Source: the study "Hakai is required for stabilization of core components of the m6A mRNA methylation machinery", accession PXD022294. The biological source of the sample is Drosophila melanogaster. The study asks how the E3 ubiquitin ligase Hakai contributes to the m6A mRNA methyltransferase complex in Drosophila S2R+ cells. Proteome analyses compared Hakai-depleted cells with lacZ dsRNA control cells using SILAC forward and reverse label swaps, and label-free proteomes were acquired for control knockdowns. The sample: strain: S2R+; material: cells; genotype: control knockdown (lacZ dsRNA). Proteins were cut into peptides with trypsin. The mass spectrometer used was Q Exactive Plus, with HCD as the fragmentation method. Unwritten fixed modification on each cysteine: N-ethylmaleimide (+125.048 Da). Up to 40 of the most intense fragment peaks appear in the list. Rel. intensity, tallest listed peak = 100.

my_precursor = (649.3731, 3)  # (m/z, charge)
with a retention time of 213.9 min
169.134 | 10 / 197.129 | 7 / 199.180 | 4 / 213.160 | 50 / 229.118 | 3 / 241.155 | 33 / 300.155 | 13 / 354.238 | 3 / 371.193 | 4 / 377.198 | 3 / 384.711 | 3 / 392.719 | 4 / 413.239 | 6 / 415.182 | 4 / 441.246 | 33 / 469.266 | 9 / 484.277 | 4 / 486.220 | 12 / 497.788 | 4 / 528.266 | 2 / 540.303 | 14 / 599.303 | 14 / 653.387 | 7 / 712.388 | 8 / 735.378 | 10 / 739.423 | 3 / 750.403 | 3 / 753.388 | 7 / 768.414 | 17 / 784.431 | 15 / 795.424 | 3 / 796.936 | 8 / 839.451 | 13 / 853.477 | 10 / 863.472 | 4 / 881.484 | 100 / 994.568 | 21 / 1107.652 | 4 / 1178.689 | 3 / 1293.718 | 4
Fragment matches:
a2 213.160
internal-ID 229.118
b2 241.155
internal-IDA 300.155
b3 354.238
internal-ALDA 371.193
y7(2+) 392.719
internal-LIDA 413.239
internal-DALD 415.182
y8(2+) 441.246
b4 469.266
y9(2+) 497.788
b5 540.303
b6 653.387
y14(2+) 739.423
b7-18 750.403
b7 768.414
y7 784.431
y15(2+) 796.936
b8 839.451
y16(2+) 853.477
y8-18 863.472
y8 881.484
y9 994.568
y10 1107.652
y11 1178.689
y12 1293.718
Proposed peptide: (+26)-TLIDALDAILPPARPTDK
P(correct): 85%
Precursor error: +4.6 ppm
Cleavages seen: 10 of 17
From protein: Elongation factor 1-alpha 1 (eEF1alpha1, P08736)
Organism: Drosophila melanogaster
Neutral mass: 1945.097 Da